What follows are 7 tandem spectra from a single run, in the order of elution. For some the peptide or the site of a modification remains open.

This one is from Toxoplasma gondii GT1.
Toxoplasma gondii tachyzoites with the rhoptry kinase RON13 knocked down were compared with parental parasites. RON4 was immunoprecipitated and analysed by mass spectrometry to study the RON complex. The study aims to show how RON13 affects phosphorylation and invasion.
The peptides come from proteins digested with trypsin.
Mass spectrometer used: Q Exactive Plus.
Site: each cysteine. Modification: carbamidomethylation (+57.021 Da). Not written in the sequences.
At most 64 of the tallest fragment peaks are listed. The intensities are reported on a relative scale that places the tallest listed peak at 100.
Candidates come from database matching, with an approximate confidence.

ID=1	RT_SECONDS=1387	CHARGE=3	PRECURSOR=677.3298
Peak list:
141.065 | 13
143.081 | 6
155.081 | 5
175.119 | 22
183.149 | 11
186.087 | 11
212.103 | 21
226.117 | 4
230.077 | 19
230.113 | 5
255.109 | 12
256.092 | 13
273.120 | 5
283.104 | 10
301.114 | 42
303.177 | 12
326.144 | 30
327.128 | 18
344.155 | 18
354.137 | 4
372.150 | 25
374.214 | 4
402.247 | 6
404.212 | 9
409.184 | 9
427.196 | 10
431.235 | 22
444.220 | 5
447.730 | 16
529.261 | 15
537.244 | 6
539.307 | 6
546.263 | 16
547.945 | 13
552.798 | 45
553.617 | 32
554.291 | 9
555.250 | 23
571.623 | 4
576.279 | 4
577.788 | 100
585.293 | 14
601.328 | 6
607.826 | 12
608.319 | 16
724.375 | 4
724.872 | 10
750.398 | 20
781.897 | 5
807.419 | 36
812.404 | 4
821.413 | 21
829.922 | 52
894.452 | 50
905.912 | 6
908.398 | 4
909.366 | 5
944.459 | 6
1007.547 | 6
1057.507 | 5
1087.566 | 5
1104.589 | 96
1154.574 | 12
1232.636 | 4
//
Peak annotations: y1 +R (175.119), y2 +Q (303.177), y3 +V (402.247), y4 +H (539.307), y6 +PN (750.398), y7 +G (807.419), y7²⁺ (404.212), y8 +S (894.452), y8²⁺ (447.730), y9 +L (1007.547), y10 +P (1104.589), y10²⁺ (552.798), y11 +Q (1232.636), y13²⁺ +NT (724.375), y15²⁺ +PN (829.922), b3 +AGG (186.087), b4 +D (301.114), b5 +A (372.150), y10-NH3 (1087.566), y11-H2O²⁺ (607.826), y11-NH3²⁺ (608.319), y15-NH3²⁺ (821.413), b4-H2O (283.104), b5-H2O (354.137), b10-NH3 (909.366), a4 (273.120), a5 (344.155), internal-GP (155.081), internal-PN (212.103), internal-QP (226.117), internal-GGD (230.077), internal-TQ (230.113), internal-PNN (326.144), internal-PNNT (427.196), internal-PNNTQ (555.250)
Likeliest peptide: AGGDAPNNTQPLSGPNHVQR - 99%
Modified residues: none
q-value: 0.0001
From protein: AP2 domain transcription factor AP2X-4 (TGGT1_224050, S7W4Q7)
Taxon: Toxoplasma gondii
Order not shown by the fragments: A1-G3, P6-N7, N8-T9, P15-N16

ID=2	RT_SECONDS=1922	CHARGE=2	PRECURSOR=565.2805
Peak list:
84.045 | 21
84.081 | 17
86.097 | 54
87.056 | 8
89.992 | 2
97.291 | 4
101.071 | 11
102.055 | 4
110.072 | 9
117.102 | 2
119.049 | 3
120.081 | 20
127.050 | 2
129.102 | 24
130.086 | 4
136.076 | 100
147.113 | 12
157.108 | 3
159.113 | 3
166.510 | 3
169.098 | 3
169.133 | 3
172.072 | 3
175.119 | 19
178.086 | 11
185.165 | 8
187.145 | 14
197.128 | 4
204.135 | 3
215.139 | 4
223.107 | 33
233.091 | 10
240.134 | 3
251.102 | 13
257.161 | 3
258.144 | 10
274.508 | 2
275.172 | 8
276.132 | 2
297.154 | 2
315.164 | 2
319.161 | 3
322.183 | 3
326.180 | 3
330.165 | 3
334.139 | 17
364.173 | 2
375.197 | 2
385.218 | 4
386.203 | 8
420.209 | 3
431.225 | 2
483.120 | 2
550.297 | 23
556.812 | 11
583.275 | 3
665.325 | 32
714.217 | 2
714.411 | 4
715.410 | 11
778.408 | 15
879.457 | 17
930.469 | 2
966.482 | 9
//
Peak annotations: y1 +K (147.113), y2 +Q (275.172), y4 +FQ (550.297), y5 +D (665.325), y6 +L (778.408), y7 +T (879.457), y8 +S (966.482), b2 +YS (251.102), y1-H2O (129.102), y1-NH3 (130.086), y2-H2O (257.161), y2-NH3 (258.144), y3-H2O (385.218), y3-NH3 (386.203), y7-H2O²⁺ (431.225), b2-H2O (233.091), b3-H2O (334.139), a2 (223.107), internal-TL-CO (187.145), internal-TL-H2O (197.128), internal-TL (215.139), internal-FQ (276.132), internal-TLD (330.165), Q-NH3 immonium (84.045), K-NH3 immonium (84.081), L/I immonium (86.097), Q immonium (101.071), F immonium (120.081), Y immonium (136.076)
Likeliest peptide: YSTLDFQQK - 99%
Modified residues: none
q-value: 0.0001
From protein: Rhoptry neck protein RON3 (TGGT1_223920, S7UWM8)
Taxon: Toxoplasma gondii
Order not shown by the fragments: F6-Q7

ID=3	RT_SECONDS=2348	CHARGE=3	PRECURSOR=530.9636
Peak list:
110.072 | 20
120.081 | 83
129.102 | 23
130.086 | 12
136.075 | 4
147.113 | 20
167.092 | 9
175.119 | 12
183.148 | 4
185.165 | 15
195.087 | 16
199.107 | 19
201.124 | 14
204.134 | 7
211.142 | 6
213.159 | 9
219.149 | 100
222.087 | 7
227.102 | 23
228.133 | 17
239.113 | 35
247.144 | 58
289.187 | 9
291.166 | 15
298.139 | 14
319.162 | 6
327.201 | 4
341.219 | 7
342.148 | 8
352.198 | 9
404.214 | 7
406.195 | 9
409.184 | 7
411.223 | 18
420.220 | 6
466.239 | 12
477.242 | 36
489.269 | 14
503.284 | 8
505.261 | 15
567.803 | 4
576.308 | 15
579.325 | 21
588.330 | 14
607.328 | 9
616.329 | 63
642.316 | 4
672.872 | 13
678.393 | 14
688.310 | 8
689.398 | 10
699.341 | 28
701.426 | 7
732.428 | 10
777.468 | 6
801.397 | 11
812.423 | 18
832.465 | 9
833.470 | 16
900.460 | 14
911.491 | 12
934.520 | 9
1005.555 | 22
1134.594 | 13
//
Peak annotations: y1 +K (147.113), y3 +AA (289.187), y4 +D (404.214), y7 +SLK (732.428), y8 +T (833.470), y9 +T (934.520), y10 +A (1005.555), y10²⁺ (503.284), y11 +E (1134.594), y11²⁺ (567.803), y12²⁺ +P (616.329), y12³⁺ (411.223), y13²⁺ +L (672.872), b2 +FV (247.144), y1-H2O (129.102), y1-NH3 (130.086), y2-NH3 (201.124), y12-H2O²⁺ (607.328), a2 (219.149), internal-LP-CO (183.148), internal-VL-CO (185.165), internal-PE-CO (199.107), internal-LP (211.142), internal-VL (213.159), internal-PE (227.102), internal-PEA (298.139), F immonium (120.081)
Likeliest peptide: FVLPEATTSLKDAAK - 99%
Modified residues: none
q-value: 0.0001
From protein: Protein disulfide-isomerase (TGGT1_211680, A0A125YQI9)
Taxon: Toxoplasma gondii
Order not shown by the fragments: F1-V2, S9-K11

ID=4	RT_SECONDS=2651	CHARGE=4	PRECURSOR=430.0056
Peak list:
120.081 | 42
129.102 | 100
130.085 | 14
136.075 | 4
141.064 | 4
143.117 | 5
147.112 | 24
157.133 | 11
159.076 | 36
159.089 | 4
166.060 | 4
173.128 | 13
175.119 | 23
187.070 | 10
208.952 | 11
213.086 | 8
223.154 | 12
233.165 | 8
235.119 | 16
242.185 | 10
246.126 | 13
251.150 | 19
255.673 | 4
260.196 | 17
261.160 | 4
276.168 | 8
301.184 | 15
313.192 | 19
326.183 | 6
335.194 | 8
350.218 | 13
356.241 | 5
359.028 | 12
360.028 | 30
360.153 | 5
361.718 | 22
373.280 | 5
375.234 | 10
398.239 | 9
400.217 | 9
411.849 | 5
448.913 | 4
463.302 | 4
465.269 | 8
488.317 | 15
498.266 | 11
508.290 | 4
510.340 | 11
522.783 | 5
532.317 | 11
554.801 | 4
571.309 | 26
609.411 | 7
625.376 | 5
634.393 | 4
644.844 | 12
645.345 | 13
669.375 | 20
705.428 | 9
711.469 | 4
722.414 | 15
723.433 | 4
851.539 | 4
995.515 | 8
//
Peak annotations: y1 +K (147.112), y2 +I (260.196), y3 +I (373.280), y4 +H (510.340), y4²⁺ (255.673), y5 +V (609.411), y7 +EL (851.539), b2 +LK (242.185), b4 +EH (508.290), b9 (995.515), b9²⁺ (498.266), b10²⁺ +L (554.801), b12³⁺ +VH (448.913), y1-H2O (129.102), y1-NH3 (130.085)
Likeliest peptide: LKEHASSLELVHIIK - 99%
Modified residues: none
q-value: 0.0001
From protein: CCT-beta (TGGT1_243710, S7UFS3)
Taxon: Toxoplasma gondii
Order not shown by the fragments: L1-K2, E3-H4, A5-L8

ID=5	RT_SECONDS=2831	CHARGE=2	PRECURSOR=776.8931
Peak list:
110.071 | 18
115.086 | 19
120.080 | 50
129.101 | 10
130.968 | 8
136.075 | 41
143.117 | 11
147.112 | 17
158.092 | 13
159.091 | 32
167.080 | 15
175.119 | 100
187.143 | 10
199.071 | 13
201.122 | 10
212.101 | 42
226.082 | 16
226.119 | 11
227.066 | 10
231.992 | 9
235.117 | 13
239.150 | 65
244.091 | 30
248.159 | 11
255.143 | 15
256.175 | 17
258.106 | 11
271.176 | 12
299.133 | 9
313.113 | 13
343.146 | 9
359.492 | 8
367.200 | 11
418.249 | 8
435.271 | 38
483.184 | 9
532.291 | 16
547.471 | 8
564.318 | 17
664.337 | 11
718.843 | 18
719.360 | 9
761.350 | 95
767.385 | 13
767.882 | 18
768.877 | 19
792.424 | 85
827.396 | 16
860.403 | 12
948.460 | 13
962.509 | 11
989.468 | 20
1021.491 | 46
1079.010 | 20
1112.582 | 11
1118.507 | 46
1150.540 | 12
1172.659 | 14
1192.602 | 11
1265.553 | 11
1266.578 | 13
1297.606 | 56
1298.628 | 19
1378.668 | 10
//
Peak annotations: y1 +R (175.119), y3 +FL (435.271), y4 +E (564.318), y6 +VE (792.424), y8 +ND (1021.491), y9 +E (1150.540), y10 +F (1297.606), b2 +VR (256.175), b4 +FE (532.291), b6 +ND (761.350), b8 +VE (989.468), b9 +E (1118.507), b11 +FL (1378.668), y1-NH3 (158.092), y2-NH3 (271.176), y3-NH3 (418.249), y11-NH3²⁺ (718.843), b2-NH3 (239.150), prec-H2O²⁺ (767.882), internal-EN-H2O (226.082), internal-EN (244.091), F immonium (120.080)
Likeliest peptide: VRFENDVEEFLR - 99%
Modified residues: none
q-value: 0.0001
From protein: Eukaryotic translation initiation factor 3 subunit L (TGGT1_273460, A0A125YVE2)
Taxon: Toxoplasma gondii
Order not shown by the fragments: V1-R2, N5-D6, V7-E8, F10-L11

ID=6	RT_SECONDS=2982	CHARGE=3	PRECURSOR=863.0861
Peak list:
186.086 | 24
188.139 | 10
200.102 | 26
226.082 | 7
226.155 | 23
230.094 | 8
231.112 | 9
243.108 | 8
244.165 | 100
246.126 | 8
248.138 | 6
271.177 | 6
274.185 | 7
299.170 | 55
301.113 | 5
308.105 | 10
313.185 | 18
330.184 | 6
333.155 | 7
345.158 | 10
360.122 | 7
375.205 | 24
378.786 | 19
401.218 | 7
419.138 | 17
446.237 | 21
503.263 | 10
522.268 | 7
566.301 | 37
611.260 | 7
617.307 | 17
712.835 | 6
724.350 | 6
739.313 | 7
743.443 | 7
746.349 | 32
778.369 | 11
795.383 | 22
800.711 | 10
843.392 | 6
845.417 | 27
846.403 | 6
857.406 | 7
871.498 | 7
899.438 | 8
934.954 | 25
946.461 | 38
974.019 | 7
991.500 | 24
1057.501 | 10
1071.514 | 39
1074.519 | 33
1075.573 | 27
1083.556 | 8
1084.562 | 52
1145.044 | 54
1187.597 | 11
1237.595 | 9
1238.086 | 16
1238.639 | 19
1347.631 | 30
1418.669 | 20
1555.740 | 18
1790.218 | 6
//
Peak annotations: y2 +PK (244.165), y3 +M (375.205), y5 +GA (503.263), y6 +N (617.307), y7 +E (746.349), y8 +V (845.417), y9 +T (946.461), y10 +Q (1074.519), y11 +I (1187.597), y12 +C (1347.631), y13 +A (1418.669), y14 +H (1555.740), y14²⁺ (778.369), y16²⁺ +LE (899.438), y17²⁺ +A (934.954), y18²⁺ +L (991.500), y20²⁺ +FC (1145.044), y22²⁺ +GQ (1237.595), b3 +LGQ (299.170), b4 +F (446.237), b19²⁺ (1071.514), y2-H2O (226.155), y10-NH3 (1057.501), a3 (271.177), prec-NH3³⁺ (857.406), internal-GQ (186.086), internal-NGA (243.108), internal-ENG (301.113), internal-FC (308.105), internal-GQF (333.155), internal-CLA (345.158), y22²⁺ 13C (1238.086)
Likeliest peptide: LGQFCLALEHACIQTVENGAMPK - 99%
Modified residues: only the fixed ones
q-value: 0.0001
From protein: isocitrate dehydrogenase (NADP(+)) (TGGT1_313140, S7W894)
Taxon: Toxoplasma gondii
Order not shown by the fragments: G2-Q3, L8-E9, P22-K23
Further peaks fit a co-eluting peptide: GAALINDALGTQFEVPASYVPHNAK, 3+, precursor 861.78. Ions: b3 (200.102), b4 (313.185), y5 (566.301), y10 (1083.556)

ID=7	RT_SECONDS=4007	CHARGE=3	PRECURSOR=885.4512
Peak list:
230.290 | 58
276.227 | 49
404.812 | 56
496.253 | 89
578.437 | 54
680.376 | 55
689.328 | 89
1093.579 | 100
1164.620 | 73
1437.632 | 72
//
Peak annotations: y4 (496.253), y6 +AI (680.376), y10 (1093.579), y11 +A (1164.620), b13²⁺ (689.328)
Likeliest peptide: MHPWAADPETIGALAATQLAIFSSR - 60%